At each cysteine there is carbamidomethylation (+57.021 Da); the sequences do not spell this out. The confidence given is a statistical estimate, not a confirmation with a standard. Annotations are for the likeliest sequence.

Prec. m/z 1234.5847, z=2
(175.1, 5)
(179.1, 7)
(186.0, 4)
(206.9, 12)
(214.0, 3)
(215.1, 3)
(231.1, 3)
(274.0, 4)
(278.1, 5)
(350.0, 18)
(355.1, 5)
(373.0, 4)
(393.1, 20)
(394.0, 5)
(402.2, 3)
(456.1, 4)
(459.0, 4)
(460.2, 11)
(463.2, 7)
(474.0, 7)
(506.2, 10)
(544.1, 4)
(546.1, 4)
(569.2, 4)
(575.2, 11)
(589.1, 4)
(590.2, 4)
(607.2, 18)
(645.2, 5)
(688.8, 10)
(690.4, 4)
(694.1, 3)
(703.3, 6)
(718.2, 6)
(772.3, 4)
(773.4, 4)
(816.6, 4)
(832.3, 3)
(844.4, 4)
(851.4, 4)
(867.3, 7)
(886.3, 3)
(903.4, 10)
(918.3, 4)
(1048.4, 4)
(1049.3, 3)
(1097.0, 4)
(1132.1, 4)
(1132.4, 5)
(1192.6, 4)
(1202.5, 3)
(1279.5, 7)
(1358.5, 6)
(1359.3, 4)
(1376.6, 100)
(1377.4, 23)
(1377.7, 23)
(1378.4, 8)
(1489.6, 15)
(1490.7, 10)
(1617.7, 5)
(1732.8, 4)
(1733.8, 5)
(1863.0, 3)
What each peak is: y1 +R = 175.1, y4 +TIA = 460.2, y5 +D = 575.2, y6 +K = 703.3, y7 +L = 816.6, y8 +S = 903.4, y10 +CE = 1192.6, y11 +S = 1279.5, y12 +P = 1376.6, y12 2+ = 688.8, y13 +L = 1489.6, y14 +Q = 1617.7, y15 +D = 1732.8, b1 +[Carbamyl]-Y = 206.9, b2 +A = 278.1, b3 +D = 393.1, b4 +L = 506.2, b5 +T = 607.2, b7 +ED = 851.4, b5-H2O = 589.1, b6-H2O = 718.2, a1 = 179.1, b3 isotope = 394.0, y13 isotope = 1490.7, y15 isotope = 1733.8
Suggested sequence: [Carbamyl]-YADLTEDQLPSCESLKDTIAR
How sure: 90%
Modifications: carbamylation on the N-terminus
Formula: C103H166N28O40S
Explained intensity: 58%
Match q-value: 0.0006
Precursor neutral mass: 2467.155 Da
Residues whose order the peaks leave open: C12-E13, T18-A20

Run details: enzyme=trypsin. Fragmentation was done with HCD. Expect fragment mass errors of up to 0.5 m/z.